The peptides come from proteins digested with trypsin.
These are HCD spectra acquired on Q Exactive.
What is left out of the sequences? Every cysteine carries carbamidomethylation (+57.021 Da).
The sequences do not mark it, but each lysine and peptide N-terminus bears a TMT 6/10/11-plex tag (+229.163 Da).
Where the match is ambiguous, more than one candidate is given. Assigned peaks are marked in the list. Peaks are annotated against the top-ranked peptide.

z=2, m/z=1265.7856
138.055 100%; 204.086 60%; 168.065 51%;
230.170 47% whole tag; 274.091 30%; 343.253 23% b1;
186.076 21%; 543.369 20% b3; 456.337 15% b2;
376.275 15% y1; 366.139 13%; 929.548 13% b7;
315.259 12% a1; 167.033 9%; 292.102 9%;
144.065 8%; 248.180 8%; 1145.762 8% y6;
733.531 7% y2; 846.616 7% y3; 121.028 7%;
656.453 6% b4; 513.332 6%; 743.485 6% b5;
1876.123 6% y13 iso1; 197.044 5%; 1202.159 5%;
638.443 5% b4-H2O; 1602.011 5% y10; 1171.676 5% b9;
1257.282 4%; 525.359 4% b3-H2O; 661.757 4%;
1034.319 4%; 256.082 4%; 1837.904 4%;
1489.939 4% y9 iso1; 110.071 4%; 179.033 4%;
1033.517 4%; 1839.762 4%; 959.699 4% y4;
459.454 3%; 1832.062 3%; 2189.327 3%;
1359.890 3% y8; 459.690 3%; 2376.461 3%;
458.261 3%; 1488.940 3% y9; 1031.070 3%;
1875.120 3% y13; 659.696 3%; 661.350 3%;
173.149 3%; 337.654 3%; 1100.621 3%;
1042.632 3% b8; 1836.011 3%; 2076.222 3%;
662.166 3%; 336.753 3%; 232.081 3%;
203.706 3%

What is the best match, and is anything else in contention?
ILSISADIETIGEILKK
How sure: near certain

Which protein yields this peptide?
Heterogeneous nuclear ribonucleoprotein K (Hnrnpk, P61979), residues 87 to 103.

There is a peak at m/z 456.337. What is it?
m/z 456.337 is b2: the first 2 residues (IL), charge 1+.

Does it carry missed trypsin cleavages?
After K16; 1 in total.

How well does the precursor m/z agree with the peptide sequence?
The calculated m/z comes out at 1265.7874, for an error of -1.4 ppm.